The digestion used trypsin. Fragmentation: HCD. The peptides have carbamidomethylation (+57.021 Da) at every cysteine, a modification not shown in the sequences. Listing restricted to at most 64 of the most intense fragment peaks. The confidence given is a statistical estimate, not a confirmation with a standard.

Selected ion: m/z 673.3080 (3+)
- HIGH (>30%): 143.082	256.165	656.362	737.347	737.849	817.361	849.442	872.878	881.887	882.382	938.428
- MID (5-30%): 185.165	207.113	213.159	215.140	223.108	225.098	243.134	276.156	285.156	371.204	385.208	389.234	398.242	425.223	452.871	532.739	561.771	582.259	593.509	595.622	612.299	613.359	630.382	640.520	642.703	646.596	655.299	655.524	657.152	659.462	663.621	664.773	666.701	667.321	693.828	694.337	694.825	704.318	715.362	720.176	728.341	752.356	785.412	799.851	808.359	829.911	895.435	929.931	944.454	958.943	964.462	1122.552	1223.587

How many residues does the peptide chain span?
A total of 17 residues.

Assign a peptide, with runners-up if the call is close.
[+43.0058]-VIECSYTSADGQRHHSK
Est. probability: 99%

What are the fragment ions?
m/z 143.082: b1
m/z 215.140: int(IE-CO)
m/z 225.098: int(HS)
m/z 243.134: int(IE)
m/z 256.165: b2
m/z 371.204: y3
m/z 385.208: b3
m/z 425.223: y7(2+)
m/z 561.771: y10(2+)
m/z 612.299: y11(2+)
m/z 693.828: y12(2+)
m/z 728.341: y13-H2O(2+)
m/z 737.347: y13(2+)
m/z 737.849: y13(2+) M+1
m/z 808.359: y14-H2O(2+)
m/z 817.361: y14(2+)
m/z 849.442: y7
m/z 872.878: y15-H2O(2+)
m/z 881.887: y15(2+)
m/z 882.382: y15(2+) M+1
m/z 938.428: y16(2+)
m/z 964.462: y8
m/z 1122.552: y10
m/z 1223.587: y11

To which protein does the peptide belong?
7-dehydrocholesterol reductase (DHCR7, Q9UBM7), residues 377 to 393.

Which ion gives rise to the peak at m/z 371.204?
The annotation at m/z 371.204 is y3, which stands for the last 3 residues (HSK), charge 1+.